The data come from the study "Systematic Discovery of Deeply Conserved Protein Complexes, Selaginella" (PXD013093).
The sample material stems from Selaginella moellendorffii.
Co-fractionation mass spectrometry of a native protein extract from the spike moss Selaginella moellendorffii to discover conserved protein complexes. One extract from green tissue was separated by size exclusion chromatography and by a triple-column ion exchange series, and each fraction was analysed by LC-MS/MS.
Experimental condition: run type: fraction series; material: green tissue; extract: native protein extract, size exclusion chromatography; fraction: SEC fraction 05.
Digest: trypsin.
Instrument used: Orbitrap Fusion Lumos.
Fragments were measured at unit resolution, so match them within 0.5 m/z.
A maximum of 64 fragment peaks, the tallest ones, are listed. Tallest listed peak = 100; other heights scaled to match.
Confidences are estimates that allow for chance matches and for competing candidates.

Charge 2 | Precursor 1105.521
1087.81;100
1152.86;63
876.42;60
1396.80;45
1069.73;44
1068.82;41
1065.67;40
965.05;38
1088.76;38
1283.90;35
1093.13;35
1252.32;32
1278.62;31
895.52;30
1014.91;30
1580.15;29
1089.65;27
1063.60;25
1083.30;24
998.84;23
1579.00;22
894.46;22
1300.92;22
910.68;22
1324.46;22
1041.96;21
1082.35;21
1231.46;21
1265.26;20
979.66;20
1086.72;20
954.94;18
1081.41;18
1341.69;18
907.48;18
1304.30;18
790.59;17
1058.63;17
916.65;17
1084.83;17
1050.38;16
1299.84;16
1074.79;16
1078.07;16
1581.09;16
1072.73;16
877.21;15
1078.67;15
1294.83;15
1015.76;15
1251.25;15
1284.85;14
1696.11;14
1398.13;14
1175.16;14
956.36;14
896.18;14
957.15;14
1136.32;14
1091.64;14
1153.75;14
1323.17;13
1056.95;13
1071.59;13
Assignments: y(10) at 1152.86, y(11) +M at 1283.90, y(12) +L at 1396.80, y(15) +GEL at 1696.11, b(10) at 1058.63, y(9)-NH3 at 1078.67, b(9)-NH3 at 910.68, y(10)+i at 1153.75, y(11)+i at 1284.85
Peptide matches:
- SAENLGELLMGDEIESSPYR (0.60)